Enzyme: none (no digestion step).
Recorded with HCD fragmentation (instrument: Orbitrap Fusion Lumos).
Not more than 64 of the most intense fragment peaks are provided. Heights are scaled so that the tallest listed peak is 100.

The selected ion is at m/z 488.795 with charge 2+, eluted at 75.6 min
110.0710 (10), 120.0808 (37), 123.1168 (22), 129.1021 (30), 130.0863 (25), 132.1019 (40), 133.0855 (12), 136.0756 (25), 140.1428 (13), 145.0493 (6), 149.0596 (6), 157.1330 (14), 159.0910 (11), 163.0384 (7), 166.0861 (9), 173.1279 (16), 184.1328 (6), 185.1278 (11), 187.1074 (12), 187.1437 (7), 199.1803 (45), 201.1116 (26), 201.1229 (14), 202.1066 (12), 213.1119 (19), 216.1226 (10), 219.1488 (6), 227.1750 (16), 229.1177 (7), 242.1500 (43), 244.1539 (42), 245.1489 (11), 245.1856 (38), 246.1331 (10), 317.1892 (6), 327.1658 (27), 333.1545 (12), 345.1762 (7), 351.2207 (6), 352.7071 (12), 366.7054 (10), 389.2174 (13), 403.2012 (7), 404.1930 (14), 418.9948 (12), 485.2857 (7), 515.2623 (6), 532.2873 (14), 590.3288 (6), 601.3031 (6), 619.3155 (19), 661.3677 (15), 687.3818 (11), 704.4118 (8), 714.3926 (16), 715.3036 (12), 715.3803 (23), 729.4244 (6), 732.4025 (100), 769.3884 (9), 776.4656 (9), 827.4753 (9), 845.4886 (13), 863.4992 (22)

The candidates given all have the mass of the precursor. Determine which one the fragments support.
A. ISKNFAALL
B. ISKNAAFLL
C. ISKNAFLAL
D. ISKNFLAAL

Answer: A
Matched b and y ions: 10 for A, 8 for B, 6 for C and 6 for D.

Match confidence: 0.95
Peak identities:
y1: 132.1019
y2: 245.1856
y7: 776.4656
y8: 863.4992
b2: 201.1229
b5: 590.3288
b6: 661.3677
b7: 732.4025
b7++: 366.7054
b8: 845.4886
y2-H2O: 227.1750
b7-H2O: 714.3926
b7-NH3: 715.3803
b8-H2O: 827.4753
a2: 173.1279
a7: 704.4118
internal NFA: 333.1545
internal NFAA: 404.1930
imm. F: 120.0808